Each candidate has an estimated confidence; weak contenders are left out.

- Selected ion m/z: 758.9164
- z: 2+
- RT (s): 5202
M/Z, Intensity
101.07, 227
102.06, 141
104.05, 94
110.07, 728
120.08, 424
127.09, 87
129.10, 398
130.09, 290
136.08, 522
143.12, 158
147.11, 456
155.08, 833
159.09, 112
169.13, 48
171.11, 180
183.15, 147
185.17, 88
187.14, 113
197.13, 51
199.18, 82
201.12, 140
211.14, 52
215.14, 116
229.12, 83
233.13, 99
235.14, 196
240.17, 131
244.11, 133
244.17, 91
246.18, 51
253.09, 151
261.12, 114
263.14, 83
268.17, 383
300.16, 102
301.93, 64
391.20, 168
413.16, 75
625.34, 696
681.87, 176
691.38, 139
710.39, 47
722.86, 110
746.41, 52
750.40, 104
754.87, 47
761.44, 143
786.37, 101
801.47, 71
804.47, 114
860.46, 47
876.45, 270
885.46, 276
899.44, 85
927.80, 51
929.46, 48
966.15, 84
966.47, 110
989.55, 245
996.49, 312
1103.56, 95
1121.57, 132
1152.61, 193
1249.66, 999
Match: PGLPYLDMVREVK, probability 0.99
Chemical formula: C69H113N17O19S
Explained intensity: 58%
Bonds covered: 9 of 12
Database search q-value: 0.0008
Species: Mus musculus
Precursor neutral mass: 1515.818 Da
Ions assigned: y1 at 147.11, y2 at 246.18, y6 at 761.44, y7 at 876.45, y8 at 989.55, y9 at 1152.61, y10 at 1249.66, y10++ at 625.34, y12++ at 710.39, b2 at 155.08, b3 at 268.17, y1-H2O at 129.10, y1-NH3 at 130.09, a2 at 127.09, a3 at 240.17, parent-NH3++ at 750.40, int(GL-CO) at 143.12, int(GL) at 171.11, int(LP-CO) at 183.15, int(LD-CO) at 201.12, int(LP) at 211.14, int(LD) at 229.12, int(PY-CO) at 233.13, int(PY) at 261.12, immonium E at 102.06, immonium M at 104.05, immonium Y at 136.08

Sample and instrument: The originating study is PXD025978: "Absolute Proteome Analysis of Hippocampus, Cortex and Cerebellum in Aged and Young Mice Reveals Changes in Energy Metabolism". Species: Mus musculus. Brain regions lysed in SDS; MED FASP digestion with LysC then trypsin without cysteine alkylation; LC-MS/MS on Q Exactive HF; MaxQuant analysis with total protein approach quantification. Sample details: strain: C57BL/10J; extract: SDS lysate, MED FASP LysC and trypsin digest. Digested with trypsin. Which instrument and fragmentation? Q Exactive HF and HCD.